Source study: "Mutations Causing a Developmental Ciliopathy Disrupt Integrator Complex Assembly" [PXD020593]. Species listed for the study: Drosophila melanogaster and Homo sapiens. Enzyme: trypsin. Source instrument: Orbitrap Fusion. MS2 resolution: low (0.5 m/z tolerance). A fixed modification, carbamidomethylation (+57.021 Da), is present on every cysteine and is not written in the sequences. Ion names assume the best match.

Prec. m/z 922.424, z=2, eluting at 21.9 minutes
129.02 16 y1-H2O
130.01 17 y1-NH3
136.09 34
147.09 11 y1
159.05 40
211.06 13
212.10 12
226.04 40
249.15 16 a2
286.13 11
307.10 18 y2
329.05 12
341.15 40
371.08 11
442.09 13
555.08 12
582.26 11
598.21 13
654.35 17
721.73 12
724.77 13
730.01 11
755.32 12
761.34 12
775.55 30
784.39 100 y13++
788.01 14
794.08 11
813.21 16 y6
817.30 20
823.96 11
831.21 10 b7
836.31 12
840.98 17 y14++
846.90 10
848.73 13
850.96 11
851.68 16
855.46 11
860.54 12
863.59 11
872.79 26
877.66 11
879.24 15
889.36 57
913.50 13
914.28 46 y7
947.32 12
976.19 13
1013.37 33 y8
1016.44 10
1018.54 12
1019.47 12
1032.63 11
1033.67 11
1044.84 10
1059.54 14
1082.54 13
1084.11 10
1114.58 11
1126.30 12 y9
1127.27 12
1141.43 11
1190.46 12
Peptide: YLPQDTLVTCCSVCK (secure, 99%)
Modifications: only the fixed ones
Calculated mass: 1842.8314 Da
Share of listed intensity explained: 28%
Bond coverage: 8 of 14
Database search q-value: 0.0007
Measured neutral mass: 1842.833 Da
Order taken from the database: P3-T6, C10-V13